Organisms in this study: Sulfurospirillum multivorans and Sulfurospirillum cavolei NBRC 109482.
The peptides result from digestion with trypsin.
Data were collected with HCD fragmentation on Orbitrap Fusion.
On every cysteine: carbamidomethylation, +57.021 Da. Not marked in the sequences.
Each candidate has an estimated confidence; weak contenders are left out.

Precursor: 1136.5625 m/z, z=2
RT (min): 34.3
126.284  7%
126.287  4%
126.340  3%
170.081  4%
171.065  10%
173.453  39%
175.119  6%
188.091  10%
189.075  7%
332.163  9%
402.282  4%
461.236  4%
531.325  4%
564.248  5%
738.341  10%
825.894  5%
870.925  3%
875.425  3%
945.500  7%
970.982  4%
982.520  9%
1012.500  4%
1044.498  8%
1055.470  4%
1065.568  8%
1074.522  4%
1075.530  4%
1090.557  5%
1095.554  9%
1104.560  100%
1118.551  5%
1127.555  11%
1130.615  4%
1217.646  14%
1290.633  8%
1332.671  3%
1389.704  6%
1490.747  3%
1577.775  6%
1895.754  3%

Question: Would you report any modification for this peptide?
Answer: Yes. Reportable: oxidation on M3.

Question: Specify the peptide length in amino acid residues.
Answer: Length: 21 residues.

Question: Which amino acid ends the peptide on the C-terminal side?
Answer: Residue: arginine (R).

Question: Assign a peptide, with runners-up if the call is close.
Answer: IAM(ox)LSYSTGDSGKGEEVEKVR, near certain, 99%

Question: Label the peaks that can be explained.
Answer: y(1) 175.119; b(3) 332.163; y(3) 402.282; y(4) 531.325; y(16)++ 870.925; y(8) 945.500; y(18)++ 970.982; y(19)-CH4SO++ 1012.500; y(19)++ 1044.498; b(10) 1055.470; parent-CH4SO++ 1104.560; parent-H2O++ 1127.555; y(10) 1130.615; y(11) 1217.646; y(12) 1332.671; y(13) 1389.704; y(14) 1490.747; y(15) 1577.775

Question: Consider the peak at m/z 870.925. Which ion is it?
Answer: The ion observed at m/z 870.925 is y(16)++. It represents the last 16 residues (YSTGDSGKGEEVEKVR), charge 2+.

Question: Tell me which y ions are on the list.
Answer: y1, y3, y4, y8, y10, y11, y12, y13, y14, y15, y16, y18 and y19.